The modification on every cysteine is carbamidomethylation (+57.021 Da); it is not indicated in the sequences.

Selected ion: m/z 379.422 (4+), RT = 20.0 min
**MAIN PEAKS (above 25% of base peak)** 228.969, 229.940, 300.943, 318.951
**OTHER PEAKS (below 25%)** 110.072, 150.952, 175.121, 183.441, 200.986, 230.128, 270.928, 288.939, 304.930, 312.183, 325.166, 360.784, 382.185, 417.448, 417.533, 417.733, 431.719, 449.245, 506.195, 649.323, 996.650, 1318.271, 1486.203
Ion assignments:
m/z 175.12: y1
m/z 312.18: y2
m/z 449.25: y3
m/z 649.32: y5
m/z 325.17: y5++
m/z 382.19: y6++
m/z 431.72: y7++
m/z 506.20: b4
m/z 110.07: imm H
Proposed sequence: QM(ox)TEM(ox)VNAEHHR (0.99)
Modifications: oxidation on M2 and oxidation on M5
Chemical formula: C59H95N21O22S2
Bonds covered: 7 of 11
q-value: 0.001
From protein: DAK2 domain-containing protein (RAK27_17205, A0AAW9K3M9)
Protein positions: 219-230
Species: Carnobacterium maltaromaticum
Order taken from the database: Q1-E4, A8-E9

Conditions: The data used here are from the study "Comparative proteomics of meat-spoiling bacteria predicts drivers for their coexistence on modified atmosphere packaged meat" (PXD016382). Experimental condition: material: bacterial cells; medium: meat simulation medium; time: exponential growth phase. The proteins underwent trypsin digestion. Mass spectrometer Q Exactive HF-X, fragmentation HCD.